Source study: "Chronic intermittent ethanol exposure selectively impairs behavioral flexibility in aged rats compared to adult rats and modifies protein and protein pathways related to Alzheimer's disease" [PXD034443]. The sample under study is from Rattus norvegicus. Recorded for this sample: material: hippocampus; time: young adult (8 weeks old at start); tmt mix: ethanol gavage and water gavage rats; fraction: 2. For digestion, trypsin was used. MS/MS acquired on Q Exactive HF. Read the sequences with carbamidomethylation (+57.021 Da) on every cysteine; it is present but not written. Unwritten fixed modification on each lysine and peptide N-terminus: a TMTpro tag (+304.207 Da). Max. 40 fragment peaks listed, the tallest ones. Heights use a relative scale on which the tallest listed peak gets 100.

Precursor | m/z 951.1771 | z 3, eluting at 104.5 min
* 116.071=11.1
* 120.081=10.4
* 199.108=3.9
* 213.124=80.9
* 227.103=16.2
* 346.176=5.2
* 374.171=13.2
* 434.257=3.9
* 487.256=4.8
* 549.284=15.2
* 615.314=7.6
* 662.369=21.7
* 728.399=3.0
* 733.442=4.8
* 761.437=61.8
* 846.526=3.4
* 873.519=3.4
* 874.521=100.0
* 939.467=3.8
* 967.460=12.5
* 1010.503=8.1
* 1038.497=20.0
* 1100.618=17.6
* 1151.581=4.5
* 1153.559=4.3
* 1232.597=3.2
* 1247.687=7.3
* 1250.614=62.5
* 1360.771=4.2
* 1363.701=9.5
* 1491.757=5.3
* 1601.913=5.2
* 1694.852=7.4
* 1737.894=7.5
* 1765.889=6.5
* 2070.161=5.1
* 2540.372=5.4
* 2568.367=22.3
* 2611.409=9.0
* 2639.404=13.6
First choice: EDLVLPEFLQLPSQRPGSQEAPP (confidence 99%)
Mods: only the fixed ones
Formula: C122[13C]7H204N30[15N]2O40
Calculated mass: 2850.5088 Da
Error: +0.2 ppm
Bond coverage: 15 of 22
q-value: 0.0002
Protein match: Regulator of G-protein signaling 14 (Rgs14, O08773)
Position in protein: 522-544
Protein's organism: Rattus norvegicus
Precursor neutral mass: 2850.509 Da
Ion assignments:
| m/z | ion |
|---|---|
| 116.07 | y1 |
| 213.12 | y2 |
| 1153.56 | y11 |
| 1250.61 | y12 |
| 1363.70 | y13 |
| 1491.76 | y14 |
| 434.26 | b1 |
| 549.28 | b2 |
| 662.37 | b3 |
| 761.44 | b4 |
| 874.52 | b5 |
| 1100.62 | b7 |
| 1247.69 | b8 |
| 1360.77 | b9 |
| 1601.91 | b11 |
| 2070.16 | b15 |
| 2568.37 | b20 |
| 2639.40 | b21 |
| 1232.60 | y12-H2O |
| 733.44 | a4 |
| 846.53 | a5 |
| 2540.37 | a20 |
| 2611.41 | a21 |
| 199.11 | internal PE-CO |
| 227.10 | internal PE |
| 374.17 | internal PEF |
| 487.26 | internal LPEF |
| 615.31 | internal PEFLQ |
| 728.40 | internal PEFLQL |
| 120.08 | immonium F |